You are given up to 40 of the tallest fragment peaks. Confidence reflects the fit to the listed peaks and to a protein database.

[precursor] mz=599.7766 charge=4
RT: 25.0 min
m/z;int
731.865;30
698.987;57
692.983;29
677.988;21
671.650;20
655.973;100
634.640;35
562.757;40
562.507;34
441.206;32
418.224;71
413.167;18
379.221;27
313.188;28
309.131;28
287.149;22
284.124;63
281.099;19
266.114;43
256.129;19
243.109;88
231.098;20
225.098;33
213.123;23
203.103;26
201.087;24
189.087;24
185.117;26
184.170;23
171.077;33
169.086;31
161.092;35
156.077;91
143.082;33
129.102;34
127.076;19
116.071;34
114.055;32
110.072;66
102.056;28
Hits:
1. [+42.0106]-ASTEGANNM[+15.9949]PKQVEVRMHDSH	0.90
Mods: acetylation on the N-terminus and oxidation on M9 | Chemical formula: C96H154N32O36S2 | Mass error: +5.3 ppm | Cleavages seen: 9 of 20 | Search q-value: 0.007 | Stretches of unproven order: G5-M9, P10-E14, V15-M17, H18-D19
Labelled peaks: {"156.08": "y1", "243.11": "y2", "441.21": "y7²⁺", "731.87": "y12²⁺", "655.97": "y17³⁺", "698.99": "y18³⁺", "114.06": "b1", "201.09": "b2", "634.64": "b17³⁺", "225.10": "y2-H2O", "284.12": "b3-H2O", "413.17": "b4-H2O", "161.09": "ST-CO internal", "171.08": "ST-H2O internal", "189.09": "ST internal", "203.10": "TE-CO internal", "231.10": "TE internal", "102.06": "imm(E)", "110.07": "imm(H)"}

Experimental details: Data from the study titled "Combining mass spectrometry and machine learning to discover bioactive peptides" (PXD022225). The sample was sourced from Mus musculus. The sample: material: brain; strain: C57BL/KS; genotype: Lepr db/+; health: lean control; time: age 15 weeks. The experiment did not involve protease digestion of the sample. MS/MS fragmentation: HCD.